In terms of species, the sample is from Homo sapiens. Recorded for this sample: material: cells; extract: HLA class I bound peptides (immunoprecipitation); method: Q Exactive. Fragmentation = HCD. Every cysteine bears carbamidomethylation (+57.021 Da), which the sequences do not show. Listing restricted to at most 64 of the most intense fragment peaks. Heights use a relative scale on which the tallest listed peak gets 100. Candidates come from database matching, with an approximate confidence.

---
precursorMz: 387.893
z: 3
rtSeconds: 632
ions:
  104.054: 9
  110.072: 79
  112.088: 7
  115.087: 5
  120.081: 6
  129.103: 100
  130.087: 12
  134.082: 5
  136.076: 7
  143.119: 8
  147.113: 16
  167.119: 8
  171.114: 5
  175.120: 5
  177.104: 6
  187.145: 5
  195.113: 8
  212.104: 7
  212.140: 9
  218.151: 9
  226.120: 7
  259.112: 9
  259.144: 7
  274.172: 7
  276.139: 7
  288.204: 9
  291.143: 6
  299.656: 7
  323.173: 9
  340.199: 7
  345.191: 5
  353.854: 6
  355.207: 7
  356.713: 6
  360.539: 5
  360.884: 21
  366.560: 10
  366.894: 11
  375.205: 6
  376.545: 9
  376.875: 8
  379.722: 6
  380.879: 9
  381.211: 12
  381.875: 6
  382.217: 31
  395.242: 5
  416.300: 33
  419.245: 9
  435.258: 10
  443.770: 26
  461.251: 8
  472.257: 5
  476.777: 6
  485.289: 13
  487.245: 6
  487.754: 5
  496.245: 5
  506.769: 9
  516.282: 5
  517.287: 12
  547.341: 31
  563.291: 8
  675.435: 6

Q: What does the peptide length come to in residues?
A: The peptide is 9 residues long.

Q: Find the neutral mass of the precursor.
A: Taking the proton mass 1.00728 off the m/z and then multiplying by 3 gives 1160.657 Da.

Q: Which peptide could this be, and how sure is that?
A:
- KM[+15.9949]PNKMIRK - high, 99%

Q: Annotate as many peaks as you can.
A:
104.054	imm(M)
112.088	imm(R-NH3)
129.103	y1-H2O
130.087	y1-NH3
147.113	y1
212.140	b2-CH4SO
259.112	b2-NH3
274.172	y4++
276.139	b2
299.656	b5-NH3++
340.199	int. PNK
345.191	y8+++
366.560	p-CH4SO+++
366.894	p-CH4SO+++ 13C
382.217	p-NH3+++
395.242	y6++
416.300	y3
435.258	y7-NH3++
443.770	y7++
485.289	y8-CH4SO++
517.287	y8++
547.341	y4
675.435	y5